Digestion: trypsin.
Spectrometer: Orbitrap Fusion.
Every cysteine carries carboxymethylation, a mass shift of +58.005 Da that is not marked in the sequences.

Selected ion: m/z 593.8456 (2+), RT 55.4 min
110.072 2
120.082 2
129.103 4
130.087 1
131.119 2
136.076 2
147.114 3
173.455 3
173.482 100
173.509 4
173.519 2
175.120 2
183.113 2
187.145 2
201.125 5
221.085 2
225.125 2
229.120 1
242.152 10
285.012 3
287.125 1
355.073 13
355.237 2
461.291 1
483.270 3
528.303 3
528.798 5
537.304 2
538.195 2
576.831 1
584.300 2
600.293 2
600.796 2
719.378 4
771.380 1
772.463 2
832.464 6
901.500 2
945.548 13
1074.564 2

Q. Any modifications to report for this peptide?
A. The answer is no.

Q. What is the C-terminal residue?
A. K = lysine.

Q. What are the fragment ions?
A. y7+ = 945.548 | b2+ = 242.152 | y6+ = 832.464 | y8-NH3++ = 528.798 | y1-H2O+ = 129.103 | y5+ = 719.378 | y1+ = 147.114 | y8-H2O++ = 528.303 | b3+ = 355.237 | b2-NH3+ = 225.125 | y8++ = 537.304 | y1-NH3+ = 130.087 | y3+ = 461.291

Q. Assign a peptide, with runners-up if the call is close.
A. IQILEEWKK
Posterior probability: 99%

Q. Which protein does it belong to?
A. NAD(P)H dehydrogenase [quinone] 1 (NQO1, A0A8D1K4J0), residues 205 to 213 (not unique: other genes encoding it, 4).